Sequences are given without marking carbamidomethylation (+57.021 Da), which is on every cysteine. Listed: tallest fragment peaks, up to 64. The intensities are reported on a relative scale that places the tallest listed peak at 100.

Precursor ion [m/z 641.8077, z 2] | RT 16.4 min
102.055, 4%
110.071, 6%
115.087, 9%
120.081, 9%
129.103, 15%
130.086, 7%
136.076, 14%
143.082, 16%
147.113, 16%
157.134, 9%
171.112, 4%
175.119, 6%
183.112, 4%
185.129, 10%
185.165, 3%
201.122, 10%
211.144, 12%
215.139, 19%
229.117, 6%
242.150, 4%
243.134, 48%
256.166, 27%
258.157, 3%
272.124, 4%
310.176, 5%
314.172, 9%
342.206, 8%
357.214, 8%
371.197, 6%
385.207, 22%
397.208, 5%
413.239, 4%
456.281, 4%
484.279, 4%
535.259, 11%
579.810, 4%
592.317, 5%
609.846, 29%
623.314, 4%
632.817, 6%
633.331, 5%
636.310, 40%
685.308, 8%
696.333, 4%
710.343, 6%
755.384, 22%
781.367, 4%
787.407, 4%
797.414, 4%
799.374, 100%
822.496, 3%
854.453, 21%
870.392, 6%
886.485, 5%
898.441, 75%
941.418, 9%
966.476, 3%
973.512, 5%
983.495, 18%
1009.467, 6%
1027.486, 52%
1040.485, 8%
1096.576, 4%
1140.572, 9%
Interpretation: IEVACSNFGGTK
Estimated confidence: 99%
Elemental formula: C54H87N15O19S
Mass error: -1.2 ppm
Intensity explained: 19%
Backbone bonds with an ion: 6 of 11
From protein: Phosphate acetyltransferase (pta, Q9KT08)
Protein positions: 151-162
Stretches of unproven order: I1-E2, N7-T11
Fragment annotation: 102.055 Imm-E; 120.081 Imm-F; 129.103 y1-H2O; 130.086 y1-NH3; 147.113 y1; 215.139 a2; 243.134 b2; 342.206 b3; 413.239 b4; 623.314 y6; 710.343 y7; 941.418 y9; 1040.485 y10

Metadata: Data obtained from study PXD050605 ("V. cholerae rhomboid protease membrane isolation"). The sample was prepared from Vibrio cholerae O1 biovar El Tor str. N16961. Sample conditions: strain: N16961; material: membrane fraction; fraction: gel band 10. The digesting enzyme was trypsin. The instrument was Orbitrap Fusion Lumos.